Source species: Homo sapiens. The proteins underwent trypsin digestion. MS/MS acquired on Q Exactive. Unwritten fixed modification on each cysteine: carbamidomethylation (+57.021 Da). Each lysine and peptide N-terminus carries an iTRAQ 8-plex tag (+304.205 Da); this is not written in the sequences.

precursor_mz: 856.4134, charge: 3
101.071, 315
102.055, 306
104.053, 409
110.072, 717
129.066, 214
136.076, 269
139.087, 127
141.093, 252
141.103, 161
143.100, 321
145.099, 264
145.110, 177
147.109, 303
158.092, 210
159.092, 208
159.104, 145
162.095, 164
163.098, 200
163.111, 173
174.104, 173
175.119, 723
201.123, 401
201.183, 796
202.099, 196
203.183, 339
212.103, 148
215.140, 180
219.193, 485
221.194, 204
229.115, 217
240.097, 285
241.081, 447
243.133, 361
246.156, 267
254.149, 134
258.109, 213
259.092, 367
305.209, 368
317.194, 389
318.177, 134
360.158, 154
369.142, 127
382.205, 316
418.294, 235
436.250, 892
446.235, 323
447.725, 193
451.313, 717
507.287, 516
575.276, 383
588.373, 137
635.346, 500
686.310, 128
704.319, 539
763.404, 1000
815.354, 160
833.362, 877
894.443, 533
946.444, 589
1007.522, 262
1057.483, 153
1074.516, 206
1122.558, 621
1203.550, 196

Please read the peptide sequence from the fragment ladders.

Charge 3+ and m/z 856.4134 put the neutral mass of the precursor at 2566.218 Da.

Start at 19.018 (water plus a proton) and follow the y series from the C-terminus:
y1 175.119: +156.101 = R
y2 246.156: +71.037 = A
y3 317.194: +71.038 = A
y4 446.235: +129.041 = E
y5 575.276: +129.041 = E
y6 704.319: +129.043 = E
y7 833.362: +129.043 = E
y8 946.444: +113.082 = L/I
y9 1074.516: +128.072 = Q
y10 1203.550: +129.034 = E
The gap from the last y ion to the whole peptide (MH+) is 1363.68, which corresponds to residues left unassigned

b series, read from the N-terminus, starting from a proton (1.007):
b1 436.250: +435.243 = M with the terminal +304.21
b2 507.287: +71.037 = A
b3 635.346: +128.059 = Q
b4 763.404: +128.058 = Q
b5 894.443: +131.039 = M
b6 1007.522: +113.079 = L/I
b7 1122.558: +115.036 = D

b 1122.558 plus y 1203.550 differs from the neutral mass plus two protons by 242.12 = a gap that fits E + L/I (order open)

Partial sequence: MAQQMLD[gap 242.12]EQLEEEEAAR. L is written for L/I.

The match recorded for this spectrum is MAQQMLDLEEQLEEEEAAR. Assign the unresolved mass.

Gap 242.12 -> LE (242.127)
Total: 2566.220 Da calculated, 2566.218 Da from the precursor.

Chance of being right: 99%
Identified fragments: 101.071: immonium Q, 102.055: immonium E, 104.053: immonium M, 158.092: y(1)-NH3, 175.119: y(1), 201.123: internal-LD-CO, 215.140: internal-LE-CO, 229.115: internal-LD, 240.097: internal-EQ-H2O, 241.081: internal-EE-H2O, 243.133: internal-LE, 246.156: y(2), 258.109: internal-EQ, 259.092: internal-EE, 317.194: y(3), 360.158: internal-MLD, 436.250: b(1), 446.235: y(4), 507.287: b(2), 575.276: y(5), 635.346: b(3), 686.310: y(6)-H2O, 704.319: y(6), 763.404: b(4), 815.354: y(7)-H2O, 833.362: y(7), 894.443: b(5), 946.444: y(8), 1007.522: b(6), 1057.483: y(9)-NH3, 1074.516: y(9), 1122.558: b(7), 1203.550: y(10)